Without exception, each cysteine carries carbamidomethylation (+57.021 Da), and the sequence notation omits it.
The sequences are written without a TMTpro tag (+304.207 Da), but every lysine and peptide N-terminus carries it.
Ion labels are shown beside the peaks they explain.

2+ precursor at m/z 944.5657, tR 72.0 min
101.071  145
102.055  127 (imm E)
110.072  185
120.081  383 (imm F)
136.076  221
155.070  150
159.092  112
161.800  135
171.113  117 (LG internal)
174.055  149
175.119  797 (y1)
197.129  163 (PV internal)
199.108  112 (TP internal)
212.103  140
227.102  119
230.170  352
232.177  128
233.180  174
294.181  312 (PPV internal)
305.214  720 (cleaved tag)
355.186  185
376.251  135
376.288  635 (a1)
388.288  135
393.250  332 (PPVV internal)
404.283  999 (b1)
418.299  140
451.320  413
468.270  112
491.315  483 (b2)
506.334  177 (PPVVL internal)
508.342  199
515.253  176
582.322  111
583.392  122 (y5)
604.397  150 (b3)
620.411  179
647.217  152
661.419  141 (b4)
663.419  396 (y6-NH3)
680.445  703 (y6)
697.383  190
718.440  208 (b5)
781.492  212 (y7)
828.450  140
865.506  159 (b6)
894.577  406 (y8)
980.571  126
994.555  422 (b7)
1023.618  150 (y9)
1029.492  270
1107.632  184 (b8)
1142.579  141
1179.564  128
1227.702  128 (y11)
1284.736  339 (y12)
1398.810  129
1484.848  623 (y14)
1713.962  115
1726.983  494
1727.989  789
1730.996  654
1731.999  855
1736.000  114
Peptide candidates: {"VSLGGFEITPPVVLR": "99%"}
Mods: only the fixed ones
Monoisotopic mass: 1887.1154 Da
Precursor mass error: +0.8 ppm
Intensity explained: 55%
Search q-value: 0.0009
Protein's organism: Homo sapiens
Precursor neutral mass: 1887.117 Da
Termini: one end was not made by the enzyme
Residues whose order the peaks leave open: P11-L14

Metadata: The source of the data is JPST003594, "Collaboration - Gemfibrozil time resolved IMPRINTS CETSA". The analysed material came from Homo sapiens. Proteins were digested with trypsin. Fragmentation by HCD; spectra measured on Q Exactive.